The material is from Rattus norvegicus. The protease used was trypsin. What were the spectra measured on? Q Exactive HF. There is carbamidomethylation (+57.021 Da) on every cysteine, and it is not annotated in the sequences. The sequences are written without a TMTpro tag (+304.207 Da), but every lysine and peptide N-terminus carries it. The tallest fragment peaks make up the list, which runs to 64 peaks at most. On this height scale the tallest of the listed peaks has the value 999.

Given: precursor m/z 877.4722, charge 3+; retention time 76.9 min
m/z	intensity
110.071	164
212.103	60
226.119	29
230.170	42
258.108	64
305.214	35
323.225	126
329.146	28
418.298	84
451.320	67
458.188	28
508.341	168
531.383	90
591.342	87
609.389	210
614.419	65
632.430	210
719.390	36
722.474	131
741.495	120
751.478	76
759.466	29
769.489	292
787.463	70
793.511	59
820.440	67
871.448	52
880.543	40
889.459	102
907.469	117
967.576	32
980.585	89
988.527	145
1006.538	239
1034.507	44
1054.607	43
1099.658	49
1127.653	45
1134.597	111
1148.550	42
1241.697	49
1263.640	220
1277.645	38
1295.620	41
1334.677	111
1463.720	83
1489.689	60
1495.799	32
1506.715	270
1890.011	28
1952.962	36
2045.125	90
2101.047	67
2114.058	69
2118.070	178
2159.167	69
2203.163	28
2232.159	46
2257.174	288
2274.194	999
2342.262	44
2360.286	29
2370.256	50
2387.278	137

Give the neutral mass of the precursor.
2629.395 Da; that is (m/z − 1.00728) times 3.

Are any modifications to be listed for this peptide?
No.

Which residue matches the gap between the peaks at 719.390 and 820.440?
The gap equals 101.050 and corresponds to threonine (T), which has a residue mass of 101.048.

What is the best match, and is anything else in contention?
1) EGLDTSVQEAELSSSAITGK	secure

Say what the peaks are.
intact tag = 305.214 | internal-QEA = 329.146 | y(1) = 451.320 | internal-QEAE = 458.188 | y(2) = 508.341 | y(3) = 609.389 | b(4) = 719.390 | y(4) = 722.474 | y(5) = 793.511 | b(5) = 820.440 | y(6) = 880.543 | b(6)-H2O = 889.459 | b(6) = 907.469 | y(7) = 967.576 | b(7)-H2O = 988.527 | b(7) = 1006.538 | y(8) = 1054.607 | b(8) = 1134.597 | b(9) = 1263.640 | b(10) = 1334.677 | b(11) = 1463.720

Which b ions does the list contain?
b4, b5, b6, b7, b8, b9, b10 and b11.